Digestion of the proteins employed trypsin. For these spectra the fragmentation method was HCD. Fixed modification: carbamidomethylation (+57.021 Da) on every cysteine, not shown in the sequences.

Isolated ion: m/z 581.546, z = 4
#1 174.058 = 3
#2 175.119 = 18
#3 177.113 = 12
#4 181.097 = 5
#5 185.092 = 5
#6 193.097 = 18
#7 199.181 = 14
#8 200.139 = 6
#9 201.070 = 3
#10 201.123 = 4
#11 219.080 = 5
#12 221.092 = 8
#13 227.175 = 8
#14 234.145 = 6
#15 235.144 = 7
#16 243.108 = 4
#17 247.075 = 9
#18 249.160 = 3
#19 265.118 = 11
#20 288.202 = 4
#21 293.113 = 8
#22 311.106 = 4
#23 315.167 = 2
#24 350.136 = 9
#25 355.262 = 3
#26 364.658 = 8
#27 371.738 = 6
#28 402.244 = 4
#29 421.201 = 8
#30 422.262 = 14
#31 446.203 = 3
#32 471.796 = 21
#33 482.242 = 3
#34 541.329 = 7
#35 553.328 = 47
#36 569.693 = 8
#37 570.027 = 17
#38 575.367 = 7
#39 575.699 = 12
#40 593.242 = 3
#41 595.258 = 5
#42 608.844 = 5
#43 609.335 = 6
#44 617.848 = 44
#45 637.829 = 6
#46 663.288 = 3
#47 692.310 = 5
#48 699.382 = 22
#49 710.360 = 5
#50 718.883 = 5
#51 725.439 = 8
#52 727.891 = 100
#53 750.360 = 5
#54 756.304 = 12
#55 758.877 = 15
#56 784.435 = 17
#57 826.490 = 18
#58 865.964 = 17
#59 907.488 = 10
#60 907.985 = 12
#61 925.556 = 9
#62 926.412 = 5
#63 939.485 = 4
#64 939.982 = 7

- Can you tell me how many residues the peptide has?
  The peptide is 19 residues long.

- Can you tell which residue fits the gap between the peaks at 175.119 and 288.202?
  That is a gap of 113.083, so it matches leucine or isoleucine (L/I) (residue mass 113.084).

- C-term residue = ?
  R (arginine).

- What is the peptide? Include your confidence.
  MDAKM[+15.9949]YLGYEYVTAIRNLR
Match probability: 98%

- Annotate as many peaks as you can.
  y1 175.12
y2 288.20
y3 402.24
y6++ 371.74
y7++ 422.26
y8++ 471.80
y9++ 553.33
y10++ 617.85
y11++ 699.38
y12++ 727.89
y13++ 784.44
y14++ 865.96
y15++ 939.49
b2 247.08
b4 446.20
b5 593.24
b6 756.30
b8 926.41
y6-NH3 725.44
y7-NH3 826.49
y8-NH3 925.56
y10-H2O++ 608.84
y10-NH3++ 609.34
y12-H2O++ 718.88
y15-CH4SO++ 907.49
b6-CH4SO 692.31
a2 219.08
int. GY-CO 193.10
int. AK 200.14
int. VT 201.12
int. GY 221.09
int. YE-CO 265.12
int. YE 293.11
int. M[+15.9949]Y 311.11
int. DAK 315.17
int. GYE 350.14
y15-CH4SO++ isotope 907.99
y15++ isotope 939.98